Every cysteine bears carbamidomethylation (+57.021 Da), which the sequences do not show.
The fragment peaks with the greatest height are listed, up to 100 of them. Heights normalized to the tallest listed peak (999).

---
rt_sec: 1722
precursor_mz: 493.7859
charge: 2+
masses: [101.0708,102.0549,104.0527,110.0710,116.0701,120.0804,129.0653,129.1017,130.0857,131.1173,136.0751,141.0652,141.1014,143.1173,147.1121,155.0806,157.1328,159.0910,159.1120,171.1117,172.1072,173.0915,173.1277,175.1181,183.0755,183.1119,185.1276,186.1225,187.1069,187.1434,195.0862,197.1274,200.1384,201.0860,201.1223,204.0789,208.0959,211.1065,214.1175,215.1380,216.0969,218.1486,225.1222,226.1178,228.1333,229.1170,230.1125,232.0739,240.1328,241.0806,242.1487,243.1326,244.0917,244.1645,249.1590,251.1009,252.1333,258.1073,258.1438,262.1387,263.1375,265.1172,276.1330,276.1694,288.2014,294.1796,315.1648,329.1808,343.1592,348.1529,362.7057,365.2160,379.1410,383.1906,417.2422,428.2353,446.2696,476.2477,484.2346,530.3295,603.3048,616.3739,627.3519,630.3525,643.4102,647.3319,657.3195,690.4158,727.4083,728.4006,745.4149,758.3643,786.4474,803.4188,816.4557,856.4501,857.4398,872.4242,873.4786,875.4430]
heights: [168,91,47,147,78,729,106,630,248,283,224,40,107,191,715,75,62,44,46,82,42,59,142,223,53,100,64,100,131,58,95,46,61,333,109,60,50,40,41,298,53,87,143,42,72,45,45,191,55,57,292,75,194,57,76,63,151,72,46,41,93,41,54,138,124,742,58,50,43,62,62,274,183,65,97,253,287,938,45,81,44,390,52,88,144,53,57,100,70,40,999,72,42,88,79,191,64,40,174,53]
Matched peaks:
m/z 175.12: y1 +R
m/z 288.20: y2 +L
m/z 446.27: y4 +SA
m/z 616.37: y6 +GI
m/z 745.41: y7 +E
m/z 873.48: y8 +Q
m/z 242.15: b2 +IQ
m/z 727.41: y7-H2O
m/z 856.45: y8-NH3
m/z 428.24: y8-H2O++
m/z 225.12: b2-NH3
m/z 240.13: internal-GIS-H2O
m/z 258.14: internal-GIS
m/z 329.18: internal-GISA
m/z 101.07: imm. Q
m/z 102.05: imm. E
Suggested sequence: IQEGISALR (prob. 99%)
Modified residues: none | Formula: C42H75N13O14 | Intensity explained: 24% | Backbone bonds with an ion: 6 of 8 | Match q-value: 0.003 | Termini: one end was not made by the enzyme

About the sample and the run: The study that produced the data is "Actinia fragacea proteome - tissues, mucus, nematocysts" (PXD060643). Sample origin: Actinia fragacea. The sample: extract: SDT buffer protein extract, trypsin digest. Digestion of the proteins employed trypsin. MS used: Q Exactive HF.